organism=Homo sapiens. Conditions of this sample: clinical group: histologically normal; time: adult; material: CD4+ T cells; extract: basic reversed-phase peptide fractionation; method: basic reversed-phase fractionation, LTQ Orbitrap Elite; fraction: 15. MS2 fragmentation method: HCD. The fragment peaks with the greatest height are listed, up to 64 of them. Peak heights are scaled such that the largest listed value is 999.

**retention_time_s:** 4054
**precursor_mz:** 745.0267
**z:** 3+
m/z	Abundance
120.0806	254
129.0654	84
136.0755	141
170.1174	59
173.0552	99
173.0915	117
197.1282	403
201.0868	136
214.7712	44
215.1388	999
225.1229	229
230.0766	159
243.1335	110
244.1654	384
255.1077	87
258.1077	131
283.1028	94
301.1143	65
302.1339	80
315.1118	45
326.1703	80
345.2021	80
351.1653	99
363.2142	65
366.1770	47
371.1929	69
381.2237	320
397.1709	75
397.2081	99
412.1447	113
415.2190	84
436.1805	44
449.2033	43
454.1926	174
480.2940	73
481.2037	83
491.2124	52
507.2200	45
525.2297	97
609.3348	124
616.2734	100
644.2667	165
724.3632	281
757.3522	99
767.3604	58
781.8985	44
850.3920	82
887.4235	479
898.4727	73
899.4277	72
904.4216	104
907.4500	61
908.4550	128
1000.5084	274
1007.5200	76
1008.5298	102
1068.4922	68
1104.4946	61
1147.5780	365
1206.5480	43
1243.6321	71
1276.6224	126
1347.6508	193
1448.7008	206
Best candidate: EIGDGAELTAEFLYDEVHPK, probability 0.99
Elemental formula: C100H149N23O35
Monoisotopic mass: 2232.0586 Da
Precursor error: -0.2 ppm
Explained intensity: 71%
From protein: Twinfilin-2 (TWF2, Q6IBS0)
Position in protein: 296-315
Organism: Homo sapiens
Neutral mass: 2232.058 Da
Explained peaks: 244.1654 y2+, 381.2237 y3+, 480.2940 y4+, 609.3348 y5+, 724.3632 y6+, 887.4235 y7+, 1000.5084 y8+, 1147.5780 y9+, 1276.6224 y10+, 1347.6508 y11+, 1448.7008 y12+, 243.1335 b2+, 363.2142 y3-H2O+, 225.1229 b2-H2O+, 397.1709 b4-H2O+, 454.1926 b5-H2O+, 525.2297 b6-H2O+, 767.3604 b8-H2O+, 1068.4922 b11-H2O+, 215.1388 a2+, 129.0654 internal GA, 173.0552 internal GD, 173.0915 internal TA, 201.0868 internal AE, 230.0766 internal GDG, 258.1077 internal GAE, 301.1143 internal GDGA, 302.1339 internal TAE, 366.1770 internal EVH, 371.1929 internal GAEL, 415.2190 internal AELT, 449.2033 internal TAEF, 481.2037 internal DEVH, 120.0806 imm F, 136.0755 imm Y